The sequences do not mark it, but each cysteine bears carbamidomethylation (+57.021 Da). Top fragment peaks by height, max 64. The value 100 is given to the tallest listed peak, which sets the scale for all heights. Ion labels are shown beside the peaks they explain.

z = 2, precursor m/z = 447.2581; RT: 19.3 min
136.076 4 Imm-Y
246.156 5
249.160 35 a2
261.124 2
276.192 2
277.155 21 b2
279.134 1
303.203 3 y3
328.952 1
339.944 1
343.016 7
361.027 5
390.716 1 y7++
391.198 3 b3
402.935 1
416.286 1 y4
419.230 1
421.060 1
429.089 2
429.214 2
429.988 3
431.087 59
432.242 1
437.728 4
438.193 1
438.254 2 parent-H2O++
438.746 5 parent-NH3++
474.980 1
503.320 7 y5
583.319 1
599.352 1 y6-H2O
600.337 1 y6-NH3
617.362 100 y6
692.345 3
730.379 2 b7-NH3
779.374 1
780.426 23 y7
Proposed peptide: IYNSLGVK, probability 0.65; alternatively LYNSLGVK, probability 0.30
The sequence fits with Ile and with Leu.

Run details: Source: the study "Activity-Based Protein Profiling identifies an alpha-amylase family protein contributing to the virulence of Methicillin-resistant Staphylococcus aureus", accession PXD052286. The sample was sourced from Staphylococcus aureus. Recorded for this sample: strain: USA300 JE2; material: cells; medium: tryptic soy agar with 100 mM MgCl2; time: 24 h growth; extract: streptavidin enrichment of probe-labelled proteins. Digested with trypsin. Spectra were recorded on LTQ Orbitrap using CID fragmentation.